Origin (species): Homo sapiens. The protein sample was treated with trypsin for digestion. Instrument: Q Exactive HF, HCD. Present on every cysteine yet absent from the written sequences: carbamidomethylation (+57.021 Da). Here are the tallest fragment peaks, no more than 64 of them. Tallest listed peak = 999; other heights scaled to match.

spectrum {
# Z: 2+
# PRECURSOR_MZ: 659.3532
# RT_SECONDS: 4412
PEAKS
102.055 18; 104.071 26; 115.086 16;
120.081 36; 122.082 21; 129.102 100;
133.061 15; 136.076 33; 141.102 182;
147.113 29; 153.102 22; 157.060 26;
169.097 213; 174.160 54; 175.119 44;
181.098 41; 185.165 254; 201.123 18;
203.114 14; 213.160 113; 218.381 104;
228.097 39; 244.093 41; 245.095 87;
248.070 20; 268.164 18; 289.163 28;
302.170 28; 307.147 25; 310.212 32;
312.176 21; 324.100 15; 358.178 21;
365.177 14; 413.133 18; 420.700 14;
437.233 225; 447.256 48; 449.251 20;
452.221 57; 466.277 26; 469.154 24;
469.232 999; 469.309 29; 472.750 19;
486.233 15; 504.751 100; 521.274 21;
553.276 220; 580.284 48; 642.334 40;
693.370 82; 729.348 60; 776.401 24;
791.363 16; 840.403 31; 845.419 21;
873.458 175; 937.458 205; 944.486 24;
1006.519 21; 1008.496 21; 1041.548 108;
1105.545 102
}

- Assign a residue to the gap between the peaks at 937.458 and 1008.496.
  Here the gap is 71.038, a match for alanine (A) with its residue mass of 71.037.

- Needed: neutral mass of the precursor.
  1316.692 Da [(m/z − 1.00728) × 2].

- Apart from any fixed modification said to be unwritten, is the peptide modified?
  Yes (oxidation on M6).

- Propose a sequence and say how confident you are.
  VLPAPM(ox)LQYGGR, 99%

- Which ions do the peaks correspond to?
  175.12 → y(1)
289.16 → y(3)
452.22 → y(4)
580.28 → y(5)
693.37 → y(6)
840.40 → y(7)
937.46 → y(8)
469.23 → y(8)²⁺
1008.50 → y(9)
504.75 → y(9)²⁺
1105.55 → y(10)
553.28 → y(10)²⁺
213.16 → b(2)
310.21 → b(3)
776.40 → y(7)-CH4SO
873.46 → y(8)-CH4SO
437.23 → y(8)-CH4SO²⁺
472.75 → y(9)-CH4SO²⁺
1041.55 → y(10)-CH4SO
521.27 → y(10)-CH4SO²⁺
185.17 → a(2)
141.10 → int PA-CO
169.10 → int PA
245.10 → int PM(ox)
358.18 → int PM(ox)L
136.08 → imm. Y